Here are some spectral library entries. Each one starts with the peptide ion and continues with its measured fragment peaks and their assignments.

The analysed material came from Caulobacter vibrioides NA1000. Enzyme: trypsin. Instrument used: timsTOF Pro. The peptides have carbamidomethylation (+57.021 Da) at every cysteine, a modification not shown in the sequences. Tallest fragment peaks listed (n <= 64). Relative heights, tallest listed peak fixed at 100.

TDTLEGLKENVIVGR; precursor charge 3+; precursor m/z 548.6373
- 1213.693	100 = y11
- 1427.823	78 = y13
- 1084.648	71 = y10
- 444.293	56 = y4
- 786.446	56 = y7
- 1326.774	47 = y12
- 914.543	46 = y8
- 1195.681	38 = y11-H2O
- 657.403	38 = y6
- 1541.850	24
- 331.208	21 = y3
- 543.361	17 = y5
- 1624.880	17
- 318.128	16 = b3
- 300.118	12 = b3-H2O
- 1524.840	12 = y14-H2O
- 771.427	11
- 331.202	11
- 1027.626	11 = y9
- 1410.806	8 = y13-NH3
- 232.140	8 = y2
- 385.207	8
- 897.517	8 = y8-NH3
- 705.406	8 = y13-H2O^2+
- 217.082	7 = b2
- 1101.543	6 = b10
- 401.204	6 = int(TLEG)
- 671.336	6
- 769.411	6
- 855.497	5
- 521.277	5
- 413.201	5 = b4-H2O
- 1083.516	5
- 640.369	5
- 560.257	5 = b5
- 1309.749	5 = y12-NH3
- 534.313	4 = y10-NH3^2+
- 641.361	4
- 314.180	4 = y3-NH3
- 940.505	4
- 539.279	4
- 1607.871	4
- 557.294	4
- 312.155	4
- 384.238	4
- 382.184	4
- 768.438	4 = y7-H2O
- 599.268	3 = b6-H2O
- 455.239	3
- 1290.742	3
- 342.165	3
- 300.155	3 = int(LEG)
- 413.243	3 = int(LEGL)
- 753.387	3
- 883.491	3
- 533.820	3 = y10-H2O^2+
- 712.354	3 = b7-H2O
- 256.093	3
- 431.212	3 = b4
- 410.241	3
- 1392.793	3
- 341.181	3
- 272.124	3
- 542.283	3
Conf.: 0.99